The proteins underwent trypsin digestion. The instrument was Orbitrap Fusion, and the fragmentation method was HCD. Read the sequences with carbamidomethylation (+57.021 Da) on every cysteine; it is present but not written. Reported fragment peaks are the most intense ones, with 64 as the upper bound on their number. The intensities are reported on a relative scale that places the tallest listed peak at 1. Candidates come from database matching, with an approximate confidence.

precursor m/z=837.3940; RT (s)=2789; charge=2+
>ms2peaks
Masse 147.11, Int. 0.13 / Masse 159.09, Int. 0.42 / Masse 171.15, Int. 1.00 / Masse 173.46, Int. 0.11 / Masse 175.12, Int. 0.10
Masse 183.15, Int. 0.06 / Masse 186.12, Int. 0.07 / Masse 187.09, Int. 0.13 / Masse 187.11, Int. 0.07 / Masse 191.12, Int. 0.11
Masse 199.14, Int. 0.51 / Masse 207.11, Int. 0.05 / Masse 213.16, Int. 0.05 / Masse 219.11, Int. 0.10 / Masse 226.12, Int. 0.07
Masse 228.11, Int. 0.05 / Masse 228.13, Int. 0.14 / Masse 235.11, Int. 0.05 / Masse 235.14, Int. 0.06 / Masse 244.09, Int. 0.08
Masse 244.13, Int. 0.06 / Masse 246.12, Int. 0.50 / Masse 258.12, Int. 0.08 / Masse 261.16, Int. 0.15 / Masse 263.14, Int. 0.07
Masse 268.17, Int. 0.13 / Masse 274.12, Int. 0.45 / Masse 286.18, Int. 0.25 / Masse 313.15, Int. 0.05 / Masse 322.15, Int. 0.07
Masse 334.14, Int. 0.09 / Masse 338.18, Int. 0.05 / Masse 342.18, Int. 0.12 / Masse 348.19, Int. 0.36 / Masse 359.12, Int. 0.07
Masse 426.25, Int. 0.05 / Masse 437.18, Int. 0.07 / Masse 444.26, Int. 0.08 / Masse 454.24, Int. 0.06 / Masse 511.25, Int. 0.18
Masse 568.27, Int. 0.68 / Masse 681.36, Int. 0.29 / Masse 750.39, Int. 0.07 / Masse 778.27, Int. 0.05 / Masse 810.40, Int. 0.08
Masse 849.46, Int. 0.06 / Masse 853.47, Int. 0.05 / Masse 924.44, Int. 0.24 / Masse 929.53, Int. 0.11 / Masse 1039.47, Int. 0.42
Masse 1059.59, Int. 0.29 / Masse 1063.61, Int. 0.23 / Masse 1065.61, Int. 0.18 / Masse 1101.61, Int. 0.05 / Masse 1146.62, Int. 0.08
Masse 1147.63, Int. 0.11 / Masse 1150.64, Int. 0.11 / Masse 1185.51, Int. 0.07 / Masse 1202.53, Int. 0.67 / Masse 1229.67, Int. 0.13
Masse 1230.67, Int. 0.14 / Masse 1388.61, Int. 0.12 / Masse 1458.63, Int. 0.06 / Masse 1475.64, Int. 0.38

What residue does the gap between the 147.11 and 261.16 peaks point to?
The interval measures 114.05 and matches asparagine (N), residue mass 114.04.

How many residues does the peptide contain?
Length: 14 residues.

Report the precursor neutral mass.
Using (m/z − 1.00728) × 2, the mass is 1672.773 Da.

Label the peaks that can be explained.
[(147.11, "y1"), (261.16, "y2"), (348.19, "y3"), (511.25, "y4"), (568.27, "y5"), (681.36, "y6"), (810.40, "y7"), (924.44, "y8"), (1039.47, "y9"), (1202.53, "y10"), (1388.61, "y11"), (1475.64, "y12"), (199.14, "b2"), (286.18, "b3"), (244.13, "y2-NH3"), (1185.51, "y10-NH3"), (1458.63, "y12-NH3"), (268.17, "b3-H2O"), (454.24, "b4-H2O"), (171.15, "a2"), (187.11, "VS internal"), (244.09, "NE internal"), (246.12, "SW-CO internal"), (274.12, "SW internal"), (359.12, "DNE internal"), (437.18, "SWY internal"), (159.09, "W immonium")]

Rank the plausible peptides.
VVSWYDNEIGYSNK [almost certain]

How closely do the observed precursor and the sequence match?
Calculated m/z: 837.3939; error: +0.1 ppm.

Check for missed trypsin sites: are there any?
None present.

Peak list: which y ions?
y1, y2, y3, y4, y5, y6, y7, y8, y9, y10, y11 and y12.